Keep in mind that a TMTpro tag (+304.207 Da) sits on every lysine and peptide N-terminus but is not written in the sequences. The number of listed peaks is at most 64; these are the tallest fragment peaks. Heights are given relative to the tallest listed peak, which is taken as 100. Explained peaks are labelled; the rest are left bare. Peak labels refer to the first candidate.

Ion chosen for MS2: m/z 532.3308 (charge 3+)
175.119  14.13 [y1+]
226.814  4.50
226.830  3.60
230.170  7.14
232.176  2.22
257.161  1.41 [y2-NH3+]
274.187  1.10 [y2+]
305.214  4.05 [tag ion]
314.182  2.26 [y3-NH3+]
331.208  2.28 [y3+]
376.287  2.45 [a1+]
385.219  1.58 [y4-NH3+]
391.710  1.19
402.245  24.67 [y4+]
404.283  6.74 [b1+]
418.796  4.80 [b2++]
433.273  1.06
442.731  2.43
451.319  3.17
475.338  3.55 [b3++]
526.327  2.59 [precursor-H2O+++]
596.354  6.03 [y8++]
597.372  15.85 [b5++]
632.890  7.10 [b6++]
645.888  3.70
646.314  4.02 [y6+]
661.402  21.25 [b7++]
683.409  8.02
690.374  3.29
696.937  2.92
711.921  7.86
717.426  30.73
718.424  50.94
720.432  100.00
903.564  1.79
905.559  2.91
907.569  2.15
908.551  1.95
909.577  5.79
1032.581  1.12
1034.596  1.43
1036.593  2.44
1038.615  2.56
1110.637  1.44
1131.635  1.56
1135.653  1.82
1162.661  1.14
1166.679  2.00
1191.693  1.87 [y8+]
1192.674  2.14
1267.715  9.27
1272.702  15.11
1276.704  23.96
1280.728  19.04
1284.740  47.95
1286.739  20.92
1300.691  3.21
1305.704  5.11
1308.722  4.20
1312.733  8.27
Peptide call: VKLDEAGVR
Assignment confidence: very strong
Modifications: only the fixed ones
Elemental formula: C58[13C]14H125N15[15N]4O20
Calculated monoisotopic mass: 1593.9699 Da
Precursor mass error: +0.4 ppm
Intensity explained: 23%
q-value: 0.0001
Observed mass: 1593.971 Da

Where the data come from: The protease used was trypsin. Source instrument: Orbitrap Fusion Lumos.